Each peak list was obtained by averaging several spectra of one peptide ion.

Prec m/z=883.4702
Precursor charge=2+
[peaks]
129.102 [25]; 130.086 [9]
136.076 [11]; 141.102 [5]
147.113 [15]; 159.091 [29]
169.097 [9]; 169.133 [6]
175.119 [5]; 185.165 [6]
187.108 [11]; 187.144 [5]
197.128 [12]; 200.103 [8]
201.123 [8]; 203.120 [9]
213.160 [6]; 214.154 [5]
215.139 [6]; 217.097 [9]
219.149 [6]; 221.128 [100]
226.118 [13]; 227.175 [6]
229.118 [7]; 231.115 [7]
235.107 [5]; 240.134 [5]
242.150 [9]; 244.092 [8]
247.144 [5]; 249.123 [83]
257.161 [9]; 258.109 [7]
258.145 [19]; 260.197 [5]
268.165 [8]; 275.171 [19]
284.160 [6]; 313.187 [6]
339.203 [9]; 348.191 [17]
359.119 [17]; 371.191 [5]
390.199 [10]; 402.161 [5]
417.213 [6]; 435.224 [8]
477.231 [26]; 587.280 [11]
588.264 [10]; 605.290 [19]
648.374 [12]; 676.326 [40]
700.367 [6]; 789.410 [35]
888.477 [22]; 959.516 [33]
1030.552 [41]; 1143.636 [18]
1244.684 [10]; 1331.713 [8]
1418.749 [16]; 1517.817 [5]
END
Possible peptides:
1) TFVSSTLAAVIAQSDQK, 99%
Modified residues: none; Elemental formula: C77H128N20O27; Calculated mass: 1764.9258 Da; Bond coverage: 15 of 16; Source protein: Tyrosine-protein kinase etk (etk, P38134); Residues: 546-562; Order not shown by the fragments: T1-F2
Peak identities: 129.10 is y1-H2O, 130.09 is y1-NH3, 147.11 is y1, 169.10 is VS-H2O internal, 185.17 is VI-CO internal, 187.11 is VS internal, 187.14 is TL-CO internal, 197.13 is TL-H2O internal, 200.10 is AQ internal, 213.16 is VI internal, 215.14 is TL internal, 219.15 is FV-CO internal, 221.13 is a2, 231.12 is b2-H2O, 242.15 is AAV internal, 244.09 is DQ internal, 247.14 is FV internal, 249.12 is b2, 257.16 is y2-H2O, 258.15 is y2-NH3, 275.17 is y2, 313.19 is IAQ internal, 348.19 is b3, 390.20 is y3, 402.16 is AQSD internal, 417.21 is b4-H2O, 435.22 is b4, 477.23 is y4, 587.28 is y5-H2O, 588.26 is y5-NH3, 605.29 is y5, 676.33 is y6, 789.41 is y7, 888.48 is y8, 959.52 is y9, 1030.55 is y10, 1143.64 is y11, 1244.68 is y12, 1331.71 is y13, 1418.75 is y14, 1517.82 is y15

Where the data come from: The sample originates from Escherichia coli. Fragmentation was done with HCD.